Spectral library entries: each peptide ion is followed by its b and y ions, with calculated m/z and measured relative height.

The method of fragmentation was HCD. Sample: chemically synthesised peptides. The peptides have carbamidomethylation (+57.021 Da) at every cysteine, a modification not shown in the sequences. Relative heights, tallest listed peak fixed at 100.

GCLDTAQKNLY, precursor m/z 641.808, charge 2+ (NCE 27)
182.081 | 47 y1+; 218.059 | 100 b2+; 295.165 | 28 y2+; 331.143 | 24 b3+; 446.170 | 14 b4+; 494.729 | 51 b9++; 547.218 | 13 b5+; 551.271 | 54 b10++;
613.298 | 5 y10++; 618.255 | 10 b6+; 665.362 | 17 y5+; 736.399 | 25 y6+; 746.314 | 17 b7+; 837.446 | 24 y7+; 874.409 | 20 b8+; 952.473 | 60 y8+;
988.452 | 85 b9+; 1065.557 | 41 y9+; 1101.536 | 46 b10+

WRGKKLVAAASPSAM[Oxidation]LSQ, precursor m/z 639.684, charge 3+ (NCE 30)
147.076 | 56 y1+; 234.108 | 62 y2+; 343.188 | 2 b2+; 347.193 | 9 y3+; 385.245 | 3 b6++; 434.779 | 12 b7++; 470.298 | 11 b8++; 494.228 | 2 y4+;
505.817 | 11 b9++; 528.304 | 2 b4+; 541.335 | 15 b10++; 584.851 | 26 b11++; 633.378 | 5 b12++; 656.399 | 2 b5+; 676.893 | 19 b13++; 712.412 | 87 b14++;
749.350 | 3 y7+; 785.930 | 100 b15++; 836.382 | 1 y8+; 842.472 | 33 b16++; 868.552 | 3 b7+; 885.988 | 17 b17++; 939.589 | 3 b8+; 1010.626 | 2 b9+;
1081.663 | 5 b10+; 1168.695 | 6 b11+

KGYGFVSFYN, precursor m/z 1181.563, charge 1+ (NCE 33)
186.124 | 5 b2+; 296.124 | 23 y2+; 349.187 | 17 b3+; 406.208 | 17 b4+; 443.193 | 4 y3+; 530.225 | 6 y4+; 553.277 | 74 b5+; 629.293 | 4 y5+;
652.345 | 100 b6+; 739.377 | 37 b7+; 886.446 | 42 b8+; 1049.509 | 30 b9+

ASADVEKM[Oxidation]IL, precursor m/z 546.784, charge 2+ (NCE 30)
132.102 | 54 y1+; 159.076 | 81 b2+; 230.114 | 5 b3+; 245.186 | 25 y2+; 345.140 | 43 b4+; 351.177 | 3 b7++; 374.717 | 6 y6++; 392.221 | 14 y3+;
424.695 | 35 b8++; 432.231 | 4 y7++; 444.209 | 20 b5+; 467.749 | 20 y8++; 481.237 | 3 b9++; 520.316 | 33 y4+; 573.251 | 19 b6+; 649.359 | 50 y5+;
701.346 | 55 b7+; 748.427 | 33 y6+; 848.382 | 100 b8+; 863.454 | 49 y7+; 934.491 | 38 y8+; 961.466 | 33 b9+; 1021.523 | 7 y9+

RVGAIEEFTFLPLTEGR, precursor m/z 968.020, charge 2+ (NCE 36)
175.119 | 45 y1+; 232.140 | 100 y2+; 256.177 | 5 b2+; 313.198 | 2 b3+; 361.183 | 12 y3+; 384.235 | 2 b4+; 462.231 | 18 y4+; 497.319 | 10 b5+;
502.264 | 12 b9++; 626.362 | 35 b6+; 655.343 | 38 y11++; 672.367 | 48 y6+; 755.405 | 32 b7+; 785.452 | 15 y7+; 902.473 | 10 b8+; 932.520 | 20 y8+;
1003.521 | 20 b9+; 1033.568 | 18 y9+; 1150.589 | 45 b10+; 1180.636 | 40 y10+; 1263.673 | 62 b11+; 1309.679 | 30 y11+; 1438.721 | 22 y12+; 1622.842 | 5 y14+;
1679.864 | 12 y15+; 1703.900 | 5 b15+

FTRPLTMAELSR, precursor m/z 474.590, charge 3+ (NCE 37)
175.119 | 36 y1+; 203.116 | 2 b3++; 249.123 | 4 b2+; 262.151 | 27 y2+; 308.184 | 2 b5++; 358.708 | 2 b6++; 375.235 | 60 y3+; 405.224 | 30 b3+;
502.277 | 4 b4+; 504.278 | 60 y4+; 575.315 | 100 y5+; 615.361 | 28 b5+; 637.848 | 11 y11++; 706.355 | 29 y6+; 716.409 | 37 b6+; 807.403 | 7 y7+;
847.449 | 11 b7+; 918.487 | 3 b8+; 920.487 | 1 y8+; 1017.540 | 6 y9+; 1047.529 | 1 b9+

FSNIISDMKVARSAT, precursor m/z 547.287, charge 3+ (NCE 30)
120.066 | 21 y1+; 235.108 | 33 b2+; 349.151 | 22 b3+; 366.722 | 7 y7++; 432.242 | 24 y8++; 434.236 | 16 y4+; 462.235 | 7 b4+; 489.755 | 8 y9++;
505.273 | 23 y5+; 533.271 | 48 y10++; 575.319 | 2 b5+; 589.814 | 100 y11++; 604.341 | 38 y6+; 646.356 | 43 y12++; 703.377 | 91 y13++; 732.436 | 15 y7+;
746.893 | 96 y14++; 760.898 | 6 b14++; 863.477 | 12 y8+; 978.504 | 7 y9+; 1065.536 | 27 y10+; 1178.620 | 13 y11+